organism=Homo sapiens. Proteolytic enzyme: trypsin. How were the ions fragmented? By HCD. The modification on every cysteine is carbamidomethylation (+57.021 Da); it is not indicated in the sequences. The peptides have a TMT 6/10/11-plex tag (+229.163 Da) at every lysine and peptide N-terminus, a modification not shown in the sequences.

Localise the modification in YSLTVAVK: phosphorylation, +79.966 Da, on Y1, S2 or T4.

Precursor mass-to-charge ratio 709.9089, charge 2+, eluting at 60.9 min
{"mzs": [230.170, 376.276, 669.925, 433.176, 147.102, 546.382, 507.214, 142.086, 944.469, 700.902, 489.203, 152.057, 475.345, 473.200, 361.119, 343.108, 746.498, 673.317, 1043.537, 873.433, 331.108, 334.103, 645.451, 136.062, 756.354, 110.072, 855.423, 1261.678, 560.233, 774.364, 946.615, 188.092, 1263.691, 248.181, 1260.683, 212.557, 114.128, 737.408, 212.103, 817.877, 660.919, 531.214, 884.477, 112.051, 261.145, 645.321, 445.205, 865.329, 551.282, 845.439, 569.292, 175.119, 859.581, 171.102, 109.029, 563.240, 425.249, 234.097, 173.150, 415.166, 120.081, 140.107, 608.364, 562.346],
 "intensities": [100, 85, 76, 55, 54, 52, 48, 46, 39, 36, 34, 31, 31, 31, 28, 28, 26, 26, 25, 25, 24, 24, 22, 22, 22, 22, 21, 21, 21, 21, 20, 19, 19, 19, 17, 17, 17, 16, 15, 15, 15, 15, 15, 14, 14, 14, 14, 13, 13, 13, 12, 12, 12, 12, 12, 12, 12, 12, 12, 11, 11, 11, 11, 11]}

The modification sits at Y1, so the peptide is Y[Phospho]SLTVAVK. Checked against b1 at 473.200 and y7 at 946.615: Y1 fits, no fit for S2. Checked against b1 at 473.200, b3 at 673.317 and y5 at 746.498: Y1 fits, no fit for T4.

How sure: confident
Peak annotations: {"intact tag": 230.17, "y1": 376.28, "a1": 445.21, "b1": 473.20, "y2": 475.35, "y3": 546.38, "b2": 560.23, "a3": 645.32, "y4": 645.45, "prec-H3PO4++": 660.92, "b3": 673.32, "prec-H2O++": 700.90, "y5": 746.50, "b4-H2O": 756.35, "b4": 774.36, "a5": 845.44, "b5-H2O": 855.42, "y6": 859.58, "b5": 873.43, "b6": 944.47, "y7": 946.62, "b7": 1043.54}